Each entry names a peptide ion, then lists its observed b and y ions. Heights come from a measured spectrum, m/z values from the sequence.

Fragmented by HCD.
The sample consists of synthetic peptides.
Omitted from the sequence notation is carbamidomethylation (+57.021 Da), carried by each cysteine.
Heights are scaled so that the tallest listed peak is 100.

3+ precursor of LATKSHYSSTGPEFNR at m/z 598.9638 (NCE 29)
175.119 : 12.71 "y1"
185.128 : 43.43 "b2"
286.176 : 4.64 "b3"
289.162 : 5.65 "y2"
319.685 : 5.02 "b6++"
331.666 : 54.39 "y5++"
360.177 : 23.90 "y6++"
401.216 : 13.40 "b7++"
410.701 : 8.50 "y7++"
436.230 : 29.61 "y3"
444.732 : 32.01 "b8++"
488.248 : 11.98 "b9++"
501.303 : 1.73 "b5"
538.772 : 7.97 "b10++"
565.273 : 19.21 "y4"
567.283 : 13.50 "b11++"
579.265 : 3.39 "y10++"
638.362 : 30.49 "b6"
647.794 : 12.71 "y11++"
662.326 : 82.57 "y5"
680.331 : 3.52 "b13++"
691.310 : 17.98 "y12++"
719.347 : 96.58 "y6"
753.865 : 2.22 "b14++"
755.358 : 18.53 "y13++"
801.425 : 8.89 "b7"
805.882 : 100.00 "y14++"
810.886 : 1.81 "b15++"
820.395 : 38.82 "y7"
841.400 : 65.19 "y15++"
888.457 : 5.65 "b8"
907.427 : 55.18 "y8"
975.489 : 5.46 "b9"
994.459 : 59.47 "y9"
1076.537 : 5.71 "b10"
1133.559 : 6.71 "b11"
1157.522 : 16.21 "y10"
1294.581 : 2.83 "y11"
1381.613 : 3.44 "y12"

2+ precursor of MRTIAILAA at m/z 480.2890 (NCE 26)
161.092 : 35.57 "y2"
274.176 : 7.92 "y3"
343.705 : 3.78 "b6++"
400.247 : 10.27 "b7++"
573.318 : 22.49 "b5"
686.402 : 100.00 "b6"
799.486 : 90.04 "b7"
870.523 : 9.14 "b8"

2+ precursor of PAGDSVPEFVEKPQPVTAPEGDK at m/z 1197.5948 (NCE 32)
169.097 : 8.02 "b2"
226.119 : 14.49 "b3"
319.161 : 18.82 "y3"
341.146 : 99.32 "b4"
428.178 : 35.60 "b5"
448.204 : 3.29 "y4"
527.246 : 46.04 "b6"
545.257 : 100.00 "y5"
616.294 : 27.83 "y6"
717.341 : 26.83 "y7"
753.341 : 7.72 "b8"
816.410 : 3.59 "y8"
885.949 : 3.50 "y16++"
900.410 : 7.82 "b9"
913.463 : 40.99 "y9"
925.470 : 3.30 "b18++"
934.475 : 33.40 "y17++"
984.010 : 5.98 "y18++"
999.478 : 11.67 "b10"
1027.526 : 7.76 "y19++"
1113.550 : 5.43 "y21++"
1128.521 : 5.52 "b11"
1138.574 : 71.44 "y11"
1256.616 : 11.16 "b12"
1266.669 : 21.94 "y12"
1395.711 : 17.11 "y13"
1481.727 : 6.49 "b14"
1494.780 : 9.12 "y14"
1641.848 : 5.60 "y15"
1867.944 : 48.49 "y17"

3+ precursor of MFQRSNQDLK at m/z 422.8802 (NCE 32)
147.113 : 79.10 "y1"
260.197 : 100.00 "y2"
279.116 : 4.35 "b2"
282.142 : 0.76 "b4++"
375.224 : 7.07 "y3"
494.762 : 40.50 "y8++"
563.276 : 1.08 "b4"
568.296 : 83.79 "y9++"
617.325 : 1.95 "y5"
704.357 : 4.93 "y6"
764.351 : 2.95 "b6"
988.517 : 1.08 "y8"

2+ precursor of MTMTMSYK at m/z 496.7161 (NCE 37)
147.113 : 52.64 "y1"
233.095 : 90.14 "b2"
310.176 : 70.26 "y2"
364.136 : 15.12 "b3"
397.208 : 100.00 "y3"
465.184 : 18.41 "b4"
528.249 : 49.12 "y4"
596.224 : 4.30 "b5"
629.296 : 80.42 "y5"
760.337 : 72.46 "y6"
861.384 : 58.30 "y7"

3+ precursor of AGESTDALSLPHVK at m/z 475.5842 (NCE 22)
129.066 : 36.30 "b2"
147.113 : 7.89 "y1"
240.650 : 6.81 "y4++"
246.181 : 4.54 "y2"
258.108 : 17.38 "b3"
297.192 : 4.12 "y5++"
340.708 : 12.67 "y6++"
345.140 : 4.83 "b4"
383.240 : 3.75 "y3"
397.250 : 11.65 "y7++"
432.769 : 6.85 "y8++"
480.293 : 88.57 "y4"
490.282 : 10.91 "y9++"
540.806 : 20.14 "y10++"
561.215 : 10.28 "b6"
584.322 : 79.64 "y11++"
590.286 : 1.93 "b12++"
593.377 : 21.25 "y5"
632.252 : 27.64 "b7"
648.843 : 56.20 "y12++"
677.354 : 96.58 "y13++"
680.409 : 100.00 "y6"
745.336 : 5.43 "b8"
793.493 : 18.65 "y7"
832.368 : 4.92 "b9"
864.530 : 8.56 "y8"
979.557 : 8.06 "y9"
1080.605 : 1.21 "y10"
1167.637 : 1.55 "y11"